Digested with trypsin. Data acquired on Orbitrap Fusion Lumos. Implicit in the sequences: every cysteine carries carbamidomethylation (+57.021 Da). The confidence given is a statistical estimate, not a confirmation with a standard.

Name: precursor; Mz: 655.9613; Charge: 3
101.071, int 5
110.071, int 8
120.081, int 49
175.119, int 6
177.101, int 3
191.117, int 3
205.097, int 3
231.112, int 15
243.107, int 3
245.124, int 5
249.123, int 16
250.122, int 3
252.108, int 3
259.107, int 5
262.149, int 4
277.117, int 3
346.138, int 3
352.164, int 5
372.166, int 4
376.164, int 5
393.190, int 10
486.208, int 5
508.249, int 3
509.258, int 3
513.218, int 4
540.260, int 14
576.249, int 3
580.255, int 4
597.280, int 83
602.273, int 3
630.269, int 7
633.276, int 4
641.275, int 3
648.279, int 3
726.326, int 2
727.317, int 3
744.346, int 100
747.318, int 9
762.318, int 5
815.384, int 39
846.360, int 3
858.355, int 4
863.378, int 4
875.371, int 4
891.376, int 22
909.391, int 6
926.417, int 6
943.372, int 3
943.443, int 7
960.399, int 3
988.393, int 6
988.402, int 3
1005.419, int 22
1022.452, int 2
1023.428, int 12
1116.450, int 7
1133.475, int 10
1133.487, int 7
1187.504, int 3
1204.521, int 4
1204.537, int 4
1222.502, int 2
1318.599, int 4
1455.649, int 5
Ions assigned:
- y6, 744.35
- y5, 597.28
- F immonium, 120.08
- y7, 815.38
- b7-H2O, 891.38
- b8-H2O, 1005.42
- a2, 249.12
- y4, 540.26
- b8, 1023.43
- y3, 393.19
- b9-H2O, 1133.48
- H immonium, 110.07
- b5-H2O, 630.27
- y8, 943.44
- b7, 909.39
- y1, 175.12
- y8-NH3, 926.42
- y3-NH3, 376.16
- y2-NH3, 245.12
- SFHN internal, 486.21
- Q immonium, 101.07
- b2-H2O, 259.11
- y12, 1455.65
- FGF internal, 352.16
- b6, 762.32
- y11, 1318.60
- SFH internal, 372.17
- HNFN internal, 513.22
- y2, 262.15
- y5-NH3, 580.26
- b10-H2O, 1204.52
- y10, 1204.54
- FG internal, 205.10
- b5, 648.28
- y6-NH3, 727.32
- FG-CO internal, 177.10
- HN internal, 252.11
- b9++, 576.25
- b2, 277.12
- b3-H2O, 346.14
- NQ internal, 243.11
- y6-H2O, 726.33
Top candidate: EFSFHNFNQAFGFMSR, probability 0.99
Modifications: none
Calculated monoisotopic mass: 1964.8628 Da
Precursor mass error: -0.4 ppm
Intensity explained: 84%
Backbone bonds with an ion: 13 of 15